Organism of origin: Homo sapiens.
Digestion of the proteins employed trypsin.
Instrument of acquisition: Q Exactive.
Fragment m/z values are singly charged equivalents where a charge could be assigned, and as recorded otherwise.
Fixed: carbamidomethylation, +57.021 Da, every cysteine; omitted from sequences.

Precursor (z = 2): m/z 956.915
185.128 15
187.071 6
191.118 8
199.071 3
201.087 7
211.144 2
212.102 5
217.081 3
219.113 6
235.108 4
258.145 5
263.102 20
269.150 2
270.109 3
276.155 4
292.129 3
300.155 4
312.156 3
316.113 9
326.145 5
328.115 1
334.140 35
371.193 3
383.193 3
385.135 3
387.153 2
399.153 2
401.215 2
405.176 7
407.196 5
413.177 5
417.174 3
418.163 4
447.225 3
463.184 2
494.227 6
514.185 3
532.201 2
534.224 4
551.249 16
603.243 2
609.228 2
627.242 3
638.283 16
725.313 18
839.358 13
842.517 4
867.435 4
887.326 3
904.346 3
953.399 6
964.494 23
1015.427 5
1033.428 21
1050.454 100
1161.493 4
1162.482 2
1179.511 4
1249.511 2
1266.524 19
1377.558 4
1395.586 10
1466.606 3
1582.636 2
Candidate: IAFDAESEPNNSSGSMEK, 99%
Elemental formula: C78H121N21O33S
Monoisotopic mass: 1911.8156 Da
Matched intensity: 78%
Bond coverage: 12 of 17
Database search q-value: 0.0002
Protein match: Engulfment and cell motility protein 1 (ELMO1, Q92556)
Protein positions: 330-347
Measured neutral mass: 1911.815 Da
Residues whose order the peaks leave open: I1-A2, F3-D4, A5-E6, S7-E8, E17-K18
Peaks accounted for:
m/z 185.128: b2
m/z 187.071: int. DA
m/z 191.118: int. AF-CO
m/z 199.071: int. ES-H2O
m/z 201.087: int. AE
m/z 212.102: int. PN
m/z 217.081: int. ES
m/z 219.113: int. AF
m/z 235.108: int. FD-CO
m/z 258.145: y2-H2O
m/z 263.102: int. FD
m/z 276.155: y2
m/z 316.113: int. DAE
m/z 326.145: int. PNN
m/z 334.140: int. AFD
m/z 405.176: int. AFDA
m/z 407.196: y3
m/z 413.177: int. PNNS
m/z 447.225: b4
m/z 463.184: int. FDAE
m/z 494.227: y4
m/z 534.224: y5-NH3
m/z 551.249: y5
m/z 638.283: y6
m/z 725.313: y7
m/z 839.358: y8
m/z 953.399: y9
m/z 1033.428: y10-NH3
m/z 1050.454: y10
m/z 1161.493: y11-H2O
m/z 1249.511: y12-NH3
m/z 1266.524: y12
m/z 1377.558: y13-H2O
m/z 1466.606: y14